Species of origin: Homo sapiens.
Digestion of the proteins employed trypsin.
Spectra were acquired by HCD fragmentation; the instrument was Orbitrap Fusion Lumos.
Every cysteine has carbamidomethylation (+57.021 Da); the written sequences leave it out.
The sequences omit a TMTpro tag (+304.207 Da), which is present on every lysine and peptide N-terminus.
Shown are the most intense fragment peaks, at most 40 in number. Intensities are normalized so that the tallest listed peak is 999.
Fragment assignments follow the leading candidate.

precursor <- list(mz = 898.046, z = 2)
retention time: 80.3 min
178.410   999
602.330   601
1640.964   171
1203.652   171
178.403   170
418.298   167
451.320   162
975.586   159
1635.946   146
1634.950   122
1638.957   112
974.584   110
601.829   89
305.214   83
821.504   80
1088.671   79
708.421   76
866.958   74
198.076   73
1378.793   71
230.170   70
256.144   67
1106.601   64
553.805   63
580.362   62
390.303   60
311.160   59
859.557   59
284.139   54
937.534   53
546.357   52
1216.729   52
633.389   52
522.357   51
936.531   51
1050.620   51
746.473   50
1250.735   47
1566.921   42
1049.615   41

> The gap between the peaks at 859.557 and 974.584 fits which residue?
The two peaks differ by 115.027; this matches aspartate (D), residue mass 115.027.

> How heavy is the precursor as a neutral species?
That works out to 1794.077 Da: (m/z − 1.00728) × 2.

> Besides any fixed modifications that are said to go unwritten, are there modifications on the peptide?
No reportable modification.

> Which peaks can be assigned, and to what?
451.320	y1+
580.362	y2+
708.421	y3+
821.504	y4+
936.531	y5+
1049.615	y6+
418.298	b1+
546.357	b2+
633.389	b3+
746.473	b4+
859.557	b5+
974.584	b6+
390.303	a1+
305.214	cleaved tag
937.534	y5+ M+1
1050.620	y6+ M+1

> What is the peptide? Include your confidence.
IQSLLDIQEK - high, 99%

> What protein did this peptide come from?
Ubiquitin carboxyl-terminal hydrolase 7 (USP7, Q93009), residues 1024 to 1033.